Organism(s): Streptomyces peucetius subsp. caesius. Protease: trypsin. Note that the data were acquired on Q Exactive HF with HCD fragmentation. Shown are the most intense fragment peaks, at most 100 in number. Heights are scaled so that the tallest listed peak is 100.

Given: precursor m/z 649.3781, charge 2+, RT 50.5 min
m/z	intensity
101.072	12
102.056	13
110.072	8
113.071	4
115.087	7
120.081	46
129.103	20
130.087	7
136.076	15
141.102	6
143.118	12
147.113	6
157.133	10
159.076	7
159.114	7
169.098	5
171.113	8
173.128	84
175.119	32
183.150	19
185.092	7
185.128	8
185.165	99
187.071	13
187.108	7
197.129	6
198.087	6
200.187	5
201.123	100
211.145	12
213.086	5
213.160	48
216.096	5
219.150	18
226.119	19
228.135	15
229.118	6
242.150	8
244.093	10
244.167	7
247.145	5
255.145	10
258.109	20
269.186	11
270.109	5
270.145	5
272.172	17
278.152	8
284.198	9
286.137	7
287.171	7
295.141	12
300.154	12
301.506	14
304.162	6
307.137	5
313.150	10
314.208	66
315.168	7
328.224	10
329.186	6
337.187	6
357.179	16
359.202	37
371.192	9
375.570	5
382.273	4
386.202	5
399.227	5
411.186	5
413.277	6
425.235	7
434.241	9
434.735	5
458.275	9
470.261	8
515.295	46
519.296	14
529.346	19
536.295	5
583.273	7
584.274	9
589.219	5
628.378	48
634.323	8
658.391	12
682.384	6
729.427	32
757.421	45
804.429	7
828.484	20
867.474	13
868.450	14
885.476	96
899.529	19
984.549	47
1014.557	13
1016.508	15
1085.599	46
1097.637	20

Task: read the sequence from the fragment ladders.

Precursor m/z = 649.3781, charge = 2+, neutral mass = 1296.742 Da.

Stepping through the y ions from the C-terminus, beginning from water plus a proton (19.018):
y1 175.119: +156.101 = R
y2 272.172: +97.053 = P
y3 359.202: +87.030 = S
y4 458.275: +99.073 = V
y5 515.295: +57.020 = G
y6 628.378: +113.083 = L/I
y7 757.421: +129.043 = E
y8 885.476: +128.055 = Q
y9 984.549: +99.073 = V
y10 1097.637: +113.088 = L/I
Subtracting the last y ion from MH+: 200.11 = a gap (could be L/I + S, or T + V, in either order)

Take a proton (1.007) as the start and read the b series from the N-terminus:
b2 201.123: +200.116 = a gap (could be L/I + S, or T + V, in either order)
b3 314.208: +113.085 = L/I
b4 413.277: +99.069 = V

Combined: <200.116>LVQELGVSPR. These steps give only the mass of each gap. I and L are not distinguished.

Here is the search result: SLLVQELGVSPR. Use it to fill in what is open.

- SL: calculated 200.116, observed 200.116
Whole peptide: calculated 1296.740 Da, measured 1296.742.

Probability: 0.99
Fragment annotation:
ion	m/z
Q immonium	101.072
E immonium	102.056
int LG-28	143.118
int VS-28	159.114
int VS-18	169.098
int LG	171.113
a2	173.128
y1	175.119
int SP	185.092
int LV-28	185.165
int VS	187.108
b2	201.123
int LV	213.160
int VQ	228.135
y2-17	255.145
int QE	258.109
y2	272.172
int ELG	300.154
b3	314.208
int VQE	357.179
y3	359.202
int QEL	371.192
int ELGV	399.227
b4	413.277
y8-18^2	434.241
y8-17^2	434.735
y4	458.275
int LVQE	470.261
y5	515.295
y6	628.378
y7	757.421
y8-18	867.474
y8-17	868.450
y8	885.476
y9	984.549
y10	1097.637